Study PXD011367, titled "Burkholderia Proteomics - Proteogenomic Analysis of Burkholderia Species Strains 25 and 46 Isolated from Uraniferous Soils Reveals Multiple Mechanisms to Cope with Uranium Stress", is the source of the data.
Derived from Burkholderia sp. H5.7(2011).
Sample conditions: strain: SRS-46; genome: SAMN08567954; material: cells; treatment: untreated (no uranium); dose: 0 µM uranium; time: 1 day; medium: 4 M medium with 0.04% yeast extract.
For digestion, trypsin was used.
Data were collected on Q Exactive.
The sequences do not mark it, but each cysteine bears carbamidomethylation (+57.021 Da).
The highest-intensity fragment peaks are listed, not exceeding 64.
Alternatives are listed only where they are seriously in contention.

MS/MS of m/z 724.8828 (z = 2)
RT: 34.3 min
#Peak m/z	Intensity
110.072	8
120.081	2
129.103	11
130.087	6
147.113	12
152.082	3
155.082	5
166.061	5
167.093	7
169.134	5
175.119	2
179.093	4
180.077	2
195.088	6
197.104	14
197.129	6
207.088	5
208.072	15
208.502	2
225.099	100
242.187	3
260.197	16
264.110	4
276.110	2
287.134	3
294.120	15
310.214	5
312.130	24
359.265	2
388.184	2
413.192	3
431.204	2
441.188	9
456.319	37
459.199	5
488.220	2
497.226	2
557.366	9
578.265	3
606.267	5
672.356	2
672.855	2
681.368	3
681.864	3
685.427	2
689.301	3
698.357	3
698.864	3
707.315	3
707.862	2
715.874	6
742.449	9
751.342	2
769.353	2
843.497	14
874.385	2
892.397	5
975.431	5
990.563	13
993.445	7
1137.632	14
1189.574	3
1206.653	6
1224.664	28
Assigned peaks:
| m/z | ion |
|---|---|
| 110.07 | Imm-H |
| 120.08 | Imm-F |
| 129.10 | y1-H2O |
| 130.09 | y1-NH3 |
| 147.11 | y1 |
| 169.13 | internal PV-CO |
| 197.10 | a2 |
| 197.13 | internal PV |
| 207.09 | b2-H2O |
| 225.10 | b2 |
| 242.19 | y2-H2O |
| 260.20 | y2 |
| 287.13 | internal TGQ |
| 294.12 | b3-H2O |
| 310.21 | internal PVL |
| 312.13 | b3 |
| 359.27 | y3 |
| 388.18 | internal TGQT |
| 431.20 | a4 |
| 441.19 | b4-H2O |
| 456.32 | y4 |
| 459.20 | b4 |
| 488.22 | b9-H2O++ |
| 497.23 | b9++ |
| 557.37 | y5 |
| 606.27 | b5 |
| 672.36 | y12-H2O++ |
| 672.86 | y12-NH3++ |
| 681.37 | y12++ |
| 681.86 | y12++ iso1 |
| 685.43 | y6 |
| 689.30 | b6-H2O |
| 707.32 | b6 |
| 715.87 | precursor-H2O++ |
| 742.45 | y7 |
| 843.50 | y8 |
| 874.39 | b8-H2O |
| 892.40 | b8 |
| 975.43 | b9-H2O |
| 990.56 | y9 |
| 993.45 | b9 |
| 1137.63 | y10 |
| 1189.57 | b11 |
| 1206.65 | y11-H2O |
| 1224.66 | y11 |
Putative IDs:
1. SHSFFTGQTPVLK, high
Modifications: none; Share of listed intensity explained: 85%; Observed mass: 1447.751 Da